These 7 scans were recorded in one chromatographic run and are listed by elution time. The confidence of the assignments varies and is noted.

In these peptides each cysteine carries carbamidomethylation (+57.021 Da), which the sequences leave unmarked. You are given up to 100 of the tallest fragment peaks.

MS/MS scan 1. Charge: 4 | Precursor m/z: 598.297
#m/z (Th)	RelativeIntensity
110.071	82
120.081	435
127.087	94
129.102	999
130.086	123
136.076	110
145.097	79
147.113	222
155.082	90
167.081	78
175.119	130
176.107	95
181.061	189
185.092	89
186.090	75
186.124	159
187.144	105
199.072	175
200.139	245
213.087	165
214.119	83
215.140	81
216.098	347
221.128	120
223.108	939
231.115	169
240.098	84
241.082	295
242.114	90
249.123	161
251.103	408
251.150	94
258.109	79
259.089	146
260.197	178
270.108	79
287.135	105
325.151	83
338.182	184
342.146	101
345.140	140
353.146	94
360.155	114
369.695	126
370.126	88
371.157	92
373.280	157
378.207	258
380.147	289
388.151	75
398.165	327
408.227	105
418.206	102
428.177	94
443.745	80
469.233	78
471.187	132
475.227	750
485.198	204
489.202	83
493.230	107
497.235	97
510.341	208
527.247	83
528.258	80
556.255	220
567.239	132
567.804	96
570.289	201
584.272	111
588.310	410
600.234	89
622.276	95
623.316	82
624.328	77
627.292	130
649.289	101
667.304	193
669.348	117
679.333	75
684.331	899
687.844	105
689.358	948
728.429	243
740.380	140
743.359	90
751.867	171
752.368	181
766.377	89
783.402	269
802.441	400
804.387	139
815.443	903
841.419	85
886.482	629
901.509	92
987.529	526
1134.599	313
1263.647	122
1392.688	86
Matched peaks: y1 +K 147.11, y2 +L 260.20, y3 +L 373.28, y3^2 187.14, y4 +H 510.34, y7 +SMS 815.44, y7^2 408.23, y8 +A 886.48, y8^2 443.75, y9 +T 987.53, y10 +F 1134.60, y10^2 567.80, y11 +Q[Deamidated] 1263.65, y12 +E 1392.69, y14^2 +SQ 804.39, b2 +AK 200.14, b5^2 +GPS 221.13, b6 +E 570.29, b7 +N 684.33, b8 +V 783.40, y1-H2O 129.10, y1-NH3 130.09, y11-H2O^2 623.32, y12-H2O^2 687.84, y13-H2O^2 751.87, y13-NH3^2 752.37, b3-H2O^2 120.08, b7-NH3 667.30, b8-NH3 766.38, int. GPS 242.11, int. SHL 338.18, int. SQE 345.14, int. GPSE 371.16, int. PSEN 428.18, int. PSENV 527.25, Imm-H 110.07
Possible peptides:
* AKGPSENVSQEQ[Deamidated]FTASMSHLLK: 0.90
* AKGPSENVSQ[Deamidated]EQFTASMSHLLK: 0.10
Chemical formula: C102H164N28O36S
Residues the ladder does not order: A1-K2, G3-S5, S9-Q10, S16-S18

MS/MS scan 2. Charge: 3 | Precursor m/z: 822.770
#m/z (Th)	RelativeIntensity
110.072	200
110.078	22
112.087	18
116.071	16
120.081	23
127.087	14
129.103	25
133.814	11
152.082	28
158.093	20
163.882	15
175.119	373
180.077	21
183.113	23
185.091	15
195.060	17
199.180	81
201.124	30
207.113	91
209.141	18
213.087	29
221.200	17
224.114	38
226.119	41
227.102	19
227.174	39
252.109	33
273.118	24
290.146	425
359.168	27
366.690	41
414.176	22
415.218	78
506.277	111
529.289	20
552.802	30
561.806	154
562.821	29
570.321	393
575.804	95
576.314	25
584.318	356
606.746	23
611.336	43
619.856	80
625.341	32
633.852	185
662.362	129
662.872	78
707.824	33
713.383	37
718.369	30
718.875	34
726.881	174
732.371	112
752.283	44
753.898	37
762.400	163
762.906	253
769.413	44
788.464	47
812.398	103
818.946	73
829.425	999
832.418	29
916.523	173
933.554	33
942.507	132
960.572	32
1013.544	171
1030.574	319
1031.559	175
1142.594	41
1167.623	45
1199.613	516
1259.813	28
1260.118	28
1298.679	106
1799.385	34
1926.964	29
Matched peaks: y1 +R 175.12, y4 +MVT 506.28, y6 +PE 732.37, y6^2 366.69, y7 +P 829.43, y7^2 415.22, y8 +L 942.51, y9 +A 1013.54, y10 +E 1142.59, y11 +G 1199.61, y12 +V 1298.68, y13^2 +H 718.37, b9 1031.56, b14^2 762.91, y1-NH3 158.09, y7-NH3 812.40, b10-H2O^2 575.80, b11-H2O^2 625.34, b14-H2O^2 753.90, int. SL-H2O 183.11, int. SL 201.12, int. NH-CO 224.11, int. PE 227.10, int. NH 252.11, Imm-H 110.07, Imm-R-NH3 112.09, Imm-F 120.08, y13^2 M+1 718.88
Possible peptides:
* [Acetyl]-SFSLKALQNHVGEALPPEMVTR: 0.90
Chemical formula: C109H176N30O33S
Residues the ladder does not order: S1-N9, P17-E18, M19-T21

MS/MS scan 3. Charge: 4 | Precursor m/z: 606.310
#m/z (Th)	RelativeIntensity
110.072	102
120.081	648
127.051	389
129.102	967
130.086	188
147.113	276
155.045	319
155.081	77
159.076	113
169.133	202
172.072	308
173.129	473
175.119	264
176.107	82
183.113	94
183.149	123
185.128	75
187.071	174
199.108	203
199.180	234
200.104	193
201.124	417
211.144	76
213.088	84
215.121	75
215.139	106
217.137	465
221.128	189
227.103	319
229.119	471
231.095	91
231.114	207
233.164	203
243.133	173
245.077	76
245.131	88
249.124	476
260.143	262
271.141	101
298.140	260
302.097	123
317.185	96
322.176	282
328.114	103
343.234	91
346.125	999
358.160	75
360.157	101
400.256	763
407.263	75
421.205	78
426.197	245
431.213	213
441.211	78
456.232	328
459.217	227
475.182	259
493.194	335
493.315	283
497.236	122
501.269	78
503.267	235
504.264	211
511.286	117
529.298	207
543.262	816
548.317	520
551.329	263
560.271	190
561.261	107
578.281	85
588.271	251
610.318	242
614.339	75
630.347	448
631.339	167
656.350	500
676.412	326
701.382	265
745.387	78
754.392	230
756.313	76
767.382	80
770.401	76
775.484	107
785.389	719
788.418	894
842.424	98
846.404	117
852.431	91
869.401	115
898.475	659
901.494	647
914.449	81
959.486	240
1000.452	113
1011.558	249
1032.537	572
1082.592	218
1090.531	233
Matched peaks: y1 +R 175.12, y4 +GHS 456.23, y5 +S 543.26, y6 +I 656.35, y7 +E 785.39, y8 +L 898.48, y9 +L 1011.56, y10 +A 1082.59, y14^2 754.39, y14^3 503.27, b5 501.27, y7-H2O 767.38, y14-H2O^2 745.39, b2-H2O 155.05, Imm-H 110.07
Possible peptides:
* GN[Deamidated]KSILDADPEAQALLEISGHSR: 0.80
* GNKSILDADPEAQ[Deamidated]ALLEISGHSR: 0.15

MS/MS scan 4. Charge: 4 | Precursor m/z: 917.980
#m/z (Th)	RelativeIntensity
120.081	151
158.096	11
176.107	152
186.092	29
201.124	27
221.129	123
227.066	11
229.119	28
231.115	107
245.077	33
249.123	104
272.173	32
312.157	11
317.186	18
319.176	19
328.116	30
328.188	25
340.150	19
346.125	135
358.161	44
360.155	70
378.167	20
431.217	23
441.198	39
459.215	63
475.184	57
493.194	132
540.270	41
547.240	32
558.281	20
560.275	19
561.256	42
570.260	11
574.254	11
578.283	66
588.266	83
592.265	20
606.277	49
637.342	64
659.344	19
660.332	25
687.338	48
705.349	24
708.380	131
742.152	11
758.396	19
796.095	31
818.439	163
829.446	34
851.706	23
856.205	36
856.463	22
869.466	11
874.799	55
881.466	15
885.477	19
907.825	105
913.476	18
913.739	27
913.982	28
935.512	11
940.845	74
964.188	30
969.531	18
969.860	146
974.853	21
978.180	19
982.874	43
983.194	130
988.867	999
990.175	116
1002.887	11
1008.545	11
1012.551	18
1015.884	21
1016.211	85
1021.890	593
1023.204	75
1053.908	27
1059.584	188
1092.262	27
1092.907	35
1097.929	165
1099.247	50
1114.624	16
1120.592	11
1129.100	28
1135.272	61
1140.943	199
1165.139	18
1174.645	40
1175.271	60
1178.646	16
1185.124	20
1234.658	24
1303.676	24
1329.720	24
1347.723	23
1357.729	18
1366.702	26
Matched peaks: y2 +PR 272.17, y6 637.34, y6^2 319.18, y7 +A 708.38, y13 1366.70, y15^2 +LR 818.44, y20^3 758.40, y21^3 +L 796.10, y23^3 +HV 874.80, y24^3 +V 907.83, y25^3 +V 940.85, y26^3 +S 969.86, y27^3 +G 988.87, y28^3 +V 1021.89, y29^3 +L 1059.58, y30^3 +D 1097.93, y31^3 +E 1140.94, b2 +FT 249.12, b3 +E 378.17, b4 +D 493.19, b5 +L 606.28, b6 +V 705.35, y21-NH3^2 1185.12, y22-NH3^2 1234.66, b2-H2O 231.12, b3-H2O 360.16, b4-H2O 475.18, b5-H2O 588.27, b6-H2O 687.34, a2 221.13, a5 578.28, precursor-H2O^4 913.48, precursor-NH3^4 913.74, int. LS 201.12, int. ED-H2O 227.07, int. DL 229.12, int. ED 245.08, int. TED-H2O 328.12, int. DLV 328.19, int. EDL-H2O 340.15, int. TED 346.13, int. EDL 358.16, Imm-F 120.08, precursor-NH3^4 M+1 913.98
Possible peptides:
* FTEDLVGSVVHVLSHRQELRGWTGKEAPGPNPR: 0.99
Chemical formula: C162H254N50O48
Residues the ladder does not order: F1-T2, H11-V12, S14-E18, L19-R20, G21-E26, P28-N31, P32-R33

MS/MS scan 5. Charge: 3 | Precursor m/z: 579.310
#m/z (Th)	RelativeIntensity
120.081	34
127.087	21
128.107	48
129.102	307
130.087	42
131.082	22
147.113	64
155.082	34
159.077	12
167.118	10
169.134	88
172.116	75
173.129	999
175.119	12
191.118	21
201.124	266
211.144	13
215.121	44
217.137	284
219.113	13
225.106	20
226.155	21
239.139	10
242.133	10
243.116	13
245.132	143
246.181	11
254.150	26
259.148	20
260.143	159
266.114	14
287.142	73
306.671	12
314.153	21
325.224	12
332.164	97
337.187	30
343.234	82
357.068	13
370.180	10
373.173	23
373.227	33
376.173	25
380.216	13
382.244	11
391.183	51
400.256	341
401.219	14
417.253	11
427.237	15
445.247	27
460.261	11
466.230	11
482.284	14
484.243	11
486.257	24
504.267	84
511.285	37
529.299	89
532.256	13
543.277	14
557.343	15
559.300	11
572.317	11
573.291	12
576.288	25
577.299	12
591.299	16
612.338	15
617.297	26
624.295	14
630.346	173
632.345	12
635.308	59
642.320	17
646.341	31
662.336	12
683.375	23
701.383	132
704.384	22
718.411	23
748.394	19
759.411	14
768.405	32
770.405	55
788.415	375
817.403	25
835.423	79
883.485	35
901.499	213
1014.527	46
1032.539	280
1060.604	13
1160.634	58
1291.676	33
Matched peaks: y1 +K 147.11, y2 +V 246.18, y3 +P 343.23, y4 +G 400.26, y5 +E 529.30, y6 +T 630.35, y7 +A 701.38, y8 +S 788.42, y9 +I 901.50, y10 +M 1032.54, y11 +K 1160.63, y12 +M 1291.68, y12^2 646.34, y14^2 +MI 768.41, b2 +SL 201.12, b3 +M 332.16, b4 +I 445.25, b5 +M 576.29, b6 +K 704.38, b7 +M 835.42, y1-H2O 129.10, y1-NH3 130.09, y3-H2O 325.22, y4-H2O 382.24, y5-H2O 511.29, y6-H2O 612.34, y6-H2O^2 306.67, y7-H2O 683.38, y8-H2O 770.41, y9-H2O 883.49, y10-H2O 1014.53, b3-H2O 314.15, b4-H2O 427.24, a2 173.13, a4 417.25, int. GP-CO 127.09, int. SA-CO 131.08, int. GP 155.08, int. SA 159.08, int. LM-CO 217.14, int. LM 245.13, int. GPV 254.15, int. MK 260.14, int. IMK 373.23, int. MIM 376.17, int. MKM 391.18, int. KMIS 460.26, int. MIMK 504.27
Possible peptides:
* SLMIMKMISATEGPVK: 0.99
Chemical formula: C75H134N18O22S3
Residues the ladder does not order: S1-L2

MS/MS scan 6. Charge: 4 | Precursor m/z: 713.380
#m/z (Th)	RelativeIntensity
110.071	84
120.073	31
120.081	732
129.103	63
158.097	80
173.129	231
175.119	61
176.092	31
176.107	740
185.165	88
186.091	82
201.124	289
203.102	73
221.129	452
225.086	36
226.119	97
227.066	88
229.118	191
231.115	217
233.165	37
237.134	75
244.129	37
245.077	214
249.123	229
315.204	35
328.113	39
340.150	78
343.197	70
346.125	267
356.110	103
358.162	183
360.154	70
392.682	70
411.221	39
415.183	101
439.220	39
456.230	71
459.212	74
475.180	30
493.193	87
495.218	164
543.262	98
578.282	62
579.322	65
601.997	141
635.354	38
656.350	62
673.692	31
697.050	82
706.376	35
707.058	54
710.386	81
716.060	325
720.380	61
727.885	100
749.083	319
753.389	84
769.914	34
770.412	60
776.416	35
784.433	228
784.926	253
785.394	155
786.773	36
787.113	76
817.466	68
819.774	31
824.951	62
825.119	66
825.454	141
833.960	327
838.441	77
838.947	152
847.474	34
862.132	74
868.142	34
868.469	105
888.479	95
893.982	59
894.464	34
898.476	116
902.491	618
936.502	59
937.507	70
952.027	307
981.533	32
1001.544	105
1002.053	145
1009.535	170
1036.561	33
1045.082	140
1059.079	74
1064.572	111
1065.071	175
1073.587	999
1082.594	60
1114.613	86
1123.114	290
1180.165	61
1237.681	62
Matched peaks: y7 817.47, y12^2 727.89, y13^2 +L 784.43, y14^2 +V 833.96, y15^2 +H 902.49, y15^3 602.00, y16^2 +V 952.03, y18^2 +SV 1045.08, y18^3 697.05, y19^2 +G 1073.59, y19^3 716.06, y20^2 +V 1123.11, y20^3 749.08, y21^3 +L 786.77, y22^3 +D 825.12, y23^3 +E 868.14, b2 +FT 249.12, b4 +ED 493.19, y1-H2O 129.10, y14-H2O^2 824.95, y14-NH3^2 825.45, y15-NH3^2 893.98, y18-NH3^2 1036.56, y19-H2O^2 1064.57, y20-NH3^2 1114.61, b2-H2O 231.12, b3-H2O 360.15, b4-H2O 475.18, b19-H2O^2 1065.07, a2 221.13, int. LS-CO 173.13, int. LS 201.12, int. VGS-H2O 226.12, int. ED-H2O 227.07, int. DL 229.12, int. VH 237.13, int. VGS 244.13, int. ED 245.08, int. TED-H2O 328.11, int. EDL-H2O 340.15, int. VGSV 343.20, int. TED 346.13, int. EDL 358.16, int. TEDL 459.21, Imm-H 110.07, Imm-F 120.08, y21^3 M+1 787.11
Possible peptides:
* FTEDLVGSVVHVLSHRQELRGWTGK: 0.99
Chemical formula: C127H200N38O37
Residues the ladder does not order: F1-T2, S8-V9, S14-E18, L19-K25

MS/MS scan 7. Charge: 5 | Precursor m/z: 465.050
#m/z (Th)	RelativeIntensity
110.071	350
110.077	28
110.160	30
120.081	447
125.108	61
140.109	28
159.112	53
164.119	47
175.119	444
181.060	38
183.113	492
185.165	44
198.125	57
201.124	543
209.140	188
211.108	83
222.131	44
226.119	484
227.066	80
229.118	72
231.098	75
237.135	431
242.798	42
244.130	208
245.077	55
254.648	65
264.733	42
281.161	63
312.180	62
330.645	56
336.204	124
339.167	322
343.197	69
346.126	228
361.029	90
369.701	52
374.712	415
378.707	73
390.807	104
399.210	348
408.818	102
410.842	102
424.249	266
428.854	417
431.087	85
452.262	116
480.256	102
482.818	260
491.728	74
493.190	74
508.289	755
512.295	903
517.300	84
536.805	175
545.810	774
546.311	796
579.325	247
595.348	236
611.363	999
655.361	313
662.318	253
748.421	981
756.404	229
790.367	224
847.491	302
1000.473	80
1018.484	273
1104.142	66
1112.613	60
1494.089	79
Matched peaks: y1 +R 175.12, y2 +H 312.18, y3 +S 399.21, y4 +L 512.30, y5 +V 611.36, y6 +H 748.42, y6^2 374.71, y7 +V 847.49, y7^2 424.25, y9^2 +SV 517.30, y10^2 +G 545.81, y11^2 +V 595.35, y9-H2O^2 508.29, y10-H2O^2 536.81, int. LS-H2O 183.11, int. LS 201.12, int. VH-CO 209.14, int. VGS-H2O 226.12, int. ED-H2O 227.07, int. DL 229.12, int. TE 231.10, int. VH 237.14, int. VGS 244.13, int. ED 245.08, int. VVH 336.20, int. VGSV 343.20, int. TED 346.13, int. FTED 493.19, Imm-H 110.07, Imm-F 120.08, y10^2 M+1 546.31
Possible peptides:
* [Acetyl]-EVQKFTEDLVGSVVHVLSHR: 0.95
Chemical formula: C103H165N29O32
Residues the ladder does not order: E1-L9, S12-V13

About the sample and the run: Sample: Homo sapiens. Protein digestion was performed with trypsin. Dissociation method: HCD.